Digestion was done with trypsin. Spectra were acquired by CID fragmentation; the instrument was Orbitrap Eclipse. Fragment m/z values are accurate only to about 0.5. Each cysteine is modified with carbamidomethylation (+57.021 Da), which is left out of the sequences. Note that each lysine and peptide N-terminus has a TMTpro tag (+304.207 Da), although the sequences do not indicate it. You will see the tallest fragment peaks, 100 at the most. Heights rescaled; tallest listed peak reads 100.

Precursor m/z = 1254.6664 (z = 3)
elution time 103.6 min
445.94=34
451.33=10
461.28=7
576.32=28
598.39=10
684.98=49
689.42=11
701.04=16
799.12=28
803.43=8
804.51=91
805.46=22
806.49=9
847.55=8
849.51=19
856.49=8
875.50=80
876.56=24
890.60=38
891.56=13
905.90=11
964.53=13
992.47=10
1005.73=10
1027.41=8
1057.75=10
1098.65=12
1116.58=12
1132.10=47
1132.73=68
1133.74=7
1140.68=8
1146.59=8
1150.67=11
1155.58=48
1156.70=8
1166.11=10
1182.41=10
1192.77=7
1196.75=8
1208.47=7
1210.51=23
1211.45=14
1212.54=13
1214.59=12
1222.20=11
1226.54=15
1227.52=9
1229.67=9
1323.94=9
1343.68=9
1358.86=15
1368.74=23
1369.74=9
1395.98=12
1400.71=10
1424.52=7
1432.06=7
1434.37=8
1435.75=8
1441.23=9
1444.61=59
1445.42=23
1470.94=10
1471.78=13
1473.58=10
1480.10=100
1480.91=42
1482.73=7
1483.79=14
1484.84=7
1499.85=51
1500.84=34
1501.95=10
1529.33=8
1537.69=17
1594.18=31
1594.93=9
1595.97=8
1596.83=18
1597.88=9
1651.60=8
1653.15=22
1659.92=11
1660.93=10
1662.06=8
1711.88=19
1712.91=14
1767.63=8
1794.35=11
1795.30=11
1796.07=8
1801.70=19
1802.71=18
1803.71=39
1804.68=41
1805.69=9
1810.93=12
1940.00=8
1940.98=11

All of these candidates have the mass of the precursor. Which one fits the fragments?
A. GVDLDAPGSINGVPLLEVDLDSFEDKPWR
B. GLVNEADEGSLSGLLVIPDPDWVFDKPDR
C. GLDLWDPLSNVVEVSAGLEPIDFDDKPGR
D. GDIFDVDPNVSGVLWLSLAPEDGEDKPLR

A

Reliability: very high
Fragment assignments: 445.94 y4^2; 461.28 b2; 576.32 b3; 684.98 y8^2 or y14^3; 689.42 b4; 799.12 b14^2 or y10^2; 804.51 b5; 805.46 b5 iso1; 856.49 y11^2; 875.50 b6; 876.56 b6 iso1; 890.60 y4; 891.56 y4 iso1; 1005.73 y5; 1027.41 y14^2; 1098.65 b9-H2O; 1116.58 b9; 1132.10 y16^2; 1210.51 y18^2; 1229.67 b10; 1323.94 y20^2; 1343.68 b11; 1368.74 y8; 1369.74 y8 iso1; 1395.98 y22^2; 1400.71 b12; 1444.61 y23^2; 1470.94 y24-H2O^2; 1480.10 y24^2; 1482.73 b13-NH3; 1483.79 y9; 1484.84 y9 iso1; 1499.85 b13; 1500.84 b13 iso1; 1594.18 y26^2; 1596.83 y10; 1597.88 y10 iso1; 1651.60 y27^2; 1653.15 b26^2; 1711.88 y11; 1712.91 y11 iso1; 1794.35 b28^2; 1810.93 y12; 1940.00 y13; 1940.98 y13 iso1